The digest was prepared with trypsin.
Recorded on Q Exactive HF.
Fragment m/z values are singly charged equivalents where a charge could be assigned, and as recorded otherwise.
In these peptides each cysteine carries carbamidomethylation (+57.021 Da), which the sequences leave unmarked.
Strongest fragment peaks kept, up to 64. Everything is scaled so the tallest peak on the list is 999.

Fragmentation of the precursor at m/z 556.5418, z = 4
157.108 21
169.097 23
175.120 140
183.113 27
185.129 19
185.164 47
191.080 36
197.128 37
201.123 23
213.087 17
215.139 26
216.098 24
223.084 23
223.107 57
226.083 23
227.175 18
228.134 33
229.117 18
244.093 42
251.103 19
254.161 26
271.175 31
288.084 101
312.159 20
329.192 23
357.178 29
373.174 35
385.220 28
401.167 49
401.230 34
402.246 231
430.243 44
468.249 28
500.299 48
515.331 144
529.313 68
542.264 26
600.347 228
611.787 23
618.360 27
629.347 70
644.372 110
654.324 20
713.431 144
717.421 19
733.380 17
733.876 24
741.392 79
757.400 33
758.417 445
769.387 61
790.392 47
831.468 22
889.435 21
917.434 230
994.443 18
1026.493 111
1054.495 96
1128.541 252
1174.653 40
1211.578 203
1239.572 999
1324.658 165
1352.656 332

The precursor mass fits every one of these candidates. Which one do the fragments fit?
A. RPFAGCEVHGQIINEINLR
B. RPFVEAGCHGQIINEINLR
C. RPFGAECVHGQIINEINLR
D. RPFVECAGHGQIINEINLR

Best fit: B

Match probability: 99%
What each peak is: y1-H2O (157.108); y1 (175.120); internal VE-CO (201.123); internal NE-CO (216.098); internal NE-H2O (226.083); internal II (227.175); internal IN (228.134); internal VE (229.117); internal NE (244.093); b2 (254.161); y2-NH3 (271.175); internal INE (357.178); y3-NH3 (385.220); b3 (401.230); y3 (402.246); b4 (500.299); y4 (515.331); b5 (629.347); y5 (644.372); b13²⁺ (733.380); y12²⁺ (733.876); y6-NH3 (741.392); b7 (757.400); y6 (758.417); b14²⁺ (790.392); a8 (889.435); b8 (917.434); a9 (1026.493); b9 (1054.495); a11 (1211.578); b11 (1239.572); a12 (1324.658); b12 (1352.656)